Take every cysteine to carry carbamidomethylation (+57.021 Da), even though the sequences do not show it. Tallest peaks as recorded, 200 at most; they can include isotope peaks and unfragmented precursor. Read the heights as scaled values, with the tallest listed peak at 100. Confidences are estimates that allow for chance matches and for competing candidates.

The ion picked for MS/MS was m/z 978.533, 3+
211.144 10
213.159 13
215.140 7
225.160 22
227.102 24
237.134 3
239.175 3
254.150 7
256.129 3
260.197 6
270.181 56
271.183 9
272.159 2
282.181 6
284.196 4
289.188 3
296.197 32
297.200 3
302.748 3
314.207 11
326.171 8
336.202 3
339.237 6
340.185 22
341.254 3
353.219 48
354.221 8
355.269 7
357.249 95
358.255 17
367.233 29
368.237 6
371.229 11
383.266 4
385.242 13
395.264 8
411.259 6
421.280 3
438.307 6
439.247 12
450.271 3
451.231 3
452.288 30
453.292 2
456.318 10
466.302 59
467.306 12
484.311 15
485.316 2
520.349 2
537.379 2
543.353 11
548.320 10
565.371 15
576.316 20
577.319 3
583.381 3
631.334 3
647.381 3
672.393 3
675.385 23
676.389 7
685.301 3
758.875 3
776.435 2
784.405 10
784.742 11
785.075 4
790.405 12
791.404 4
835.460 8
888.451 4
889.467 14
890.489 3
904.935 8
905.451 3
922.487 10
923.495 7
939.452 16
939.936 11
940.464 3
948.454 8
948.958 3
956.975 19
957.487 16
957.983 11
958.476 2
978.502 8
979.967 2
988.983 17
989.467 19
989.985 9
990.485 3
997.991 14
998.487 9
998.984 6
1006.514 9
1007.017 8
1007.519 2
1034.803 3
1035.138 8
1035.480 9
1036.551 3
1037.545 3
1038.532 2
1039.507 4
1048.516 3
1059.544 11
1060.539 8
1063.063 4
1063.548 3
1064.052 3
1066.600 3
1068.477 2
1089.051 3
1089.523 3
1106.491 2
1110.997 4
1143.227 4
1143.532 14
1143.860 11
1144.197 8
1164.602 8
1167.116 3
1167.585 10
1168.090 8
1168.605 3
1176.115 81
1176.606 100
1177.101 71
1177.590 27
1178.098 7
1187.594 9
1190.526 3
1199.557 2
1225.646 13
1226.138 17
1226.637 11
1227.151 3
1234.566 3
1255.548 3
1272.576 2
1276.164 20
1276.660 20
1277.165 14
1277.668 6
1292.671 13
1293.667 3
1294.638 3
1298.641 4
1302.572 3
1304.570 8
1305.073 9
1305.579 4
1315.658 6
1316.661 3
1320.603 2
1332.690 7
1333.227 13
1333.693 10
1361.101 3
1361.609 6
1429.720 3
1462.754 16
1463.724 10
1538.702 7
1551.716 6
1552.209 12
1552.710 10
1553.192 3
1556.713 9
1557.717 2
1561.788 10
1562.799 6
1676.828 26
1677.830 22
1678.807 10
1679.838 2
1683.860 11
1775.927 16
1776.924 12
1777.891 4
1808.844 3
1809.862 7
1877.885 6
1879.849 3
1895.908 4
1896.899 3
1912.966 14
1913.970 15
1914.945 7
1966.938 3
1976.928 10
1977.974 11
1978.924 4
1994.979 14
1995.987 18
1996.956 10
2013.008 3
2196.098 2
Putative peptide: VAVLTVPEIVHVDVFQQHSYESVPLK - very strong
Molecular formula: C136H213N33O39; Calculated mass: 2932.5698 Da; Share of listed intensity explained: 52%; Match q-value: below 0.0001; Measured neutral mass: 2932.577 Da; Order taken from the database: V1-V3, P7-E8, L25-K26
Peak labels: 211.144 -> internal PL, 213.159 -> internal VL, 215.140 -> internal LT, 227.102 -> internal PE, 237.134 -> internal VH, 260.197 -> y2, 270.181 -> b3, 271.183 -> b3 isotope, 284.196 -> internal AVL, 296.197 -> internal VLT-H2O, 297.200 -> internal VLT-H2O isotope, 314.207 -> internal VLT, 326.171 -> internal VPE, 336.202 -> internal VHV, 339.237 -> y3-H2O, 340.185 -> internal PEI, 355.269 -> a4, 357.249 -> y3, 358.255 -> y3 isotope, 383.266 -> b4, 385.242 -> internal AVLT, 411.259 -> internal LTVP, 438.307 -> y4-H2O, 451.231 -> internal VHVD, 456.318 -> y4, 466.302 -> b5-H2O, 467.306 -> b5-H2O isotope, 484.311 -> b5, 485.316 -> b5 isotope, 543.353 -> y5, 565.371 -> b6-H2O, 576.316 -> internal PEIVH, 577.319 -> internal PEIVH isotope, 583.381 -> b6, 672.393 -> y6, 675.385 -> internal PEIVHV, 676.389 -> internal PEIVHV isotope, 835.460 -> y7, 888.451 -> y15++, 905.451 -> y8-NH3, 922.487 -> y8, 923.495 -> y8 isotope, 948.454 -> y16-NH3++, 948.958 -> y16-NH3++ isotope, 956.975 -> y16++, 997.991 -> y17-NH3++, 998.487 -> y17-NH3++ isotope, 998.984 -> y17-NH3++ 2nd isotope, 1006.514 -> y17++, 1007.017 -> y17++ isotope, 1007.519 -> y17++ 2nd isotope, 1059.544 -> y9, 1060.539 -> y9 isotope, 1063.063 -> y18++, 1167.116 -> y20-H2O++, 1167.585 -> y20-NH3++, 1168.090 -> y20-NH3++ isotope, 1176.115 -> y20++, 1187.594 -> y10, 1225.646 -> y21++, 1226.138 -> y21++ isotope, 1226.637 -> y21++ 2nd isotope, 1276.164 -> y22++, 1276.660 -> y22++ isotope, 1277.165 -> y22++ 2nd isotope, 1277.668 -> y22++ 3rd isotope, 1298.641 -> y11-NH3, 1315.658 -> y11, 1316.661 -> y11 isotope, 1332.690 -> y23++, 1462.754 -> y12, 1561.788 -> y13, 1562.799 -> y13 isotope, 1676.828 -> y14, 1677.830 -> y14 isotope, 1775.927 -> y15, 1776.924 -> y15 isotope, 1895.908 -> y16-NH3, 1896.899 -> y16-NH3 isotope, 1912.966 -> y16, 1913.970 -> y16 isotope, 1994.979 -> y17-NH3, 1995.987 -> y17-NH3 isotope

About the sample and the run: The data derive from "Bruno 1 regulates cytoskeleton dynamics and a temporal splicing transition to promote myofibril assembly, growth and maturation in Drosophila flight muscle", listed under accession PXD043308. Organism of origin: Drosophila melanogaster. Recorded for this sample: material: flight muscle. Digested with trypsin. Run on Q Exactive HF, fragmented with HCD.